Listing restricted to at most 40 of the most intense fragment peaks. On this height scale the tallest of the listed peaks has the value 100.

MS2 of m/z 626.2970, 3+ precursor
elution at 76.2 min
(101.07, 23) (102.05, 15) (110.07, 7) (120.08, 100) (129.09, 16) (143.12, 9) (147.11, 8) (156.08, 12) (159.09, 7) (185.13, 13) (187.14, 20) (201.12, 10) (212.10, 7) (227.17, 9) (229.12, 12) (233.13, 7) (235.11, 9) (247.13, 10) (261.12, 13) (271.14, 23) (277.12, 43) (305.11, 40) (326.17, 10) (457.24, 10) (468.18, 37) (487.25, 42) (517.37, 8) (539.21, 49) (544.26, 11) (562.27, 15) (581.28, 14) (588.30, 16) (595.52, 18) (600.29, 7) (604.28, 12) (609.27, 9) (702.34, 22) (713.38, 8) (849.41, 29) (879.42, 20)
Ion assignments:
147.11 → y1
487.25 → y4
588.30 → y5
702.34 → y6
849.41 → y7
305.11 → b2
468.18 → b3
539.21 → b4
277.12 → a2
212.10 → internal PN
235.11 → internal YA
101.07 → Imm-Q
120.08 → Imm-F
Peptide: [Delta:H(2)C(2)]-DYYALQTFFNTPNEK (0.90)
PTMs: an acetaldehyde adduct on the N-terminus | Calculated mass: 1875.8679 Da | Precursor error: +0.7 ppm | Order taken from the database: D1-Y2, L5-F8, P12-E14

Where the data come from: The proteins had been digested by trypsin.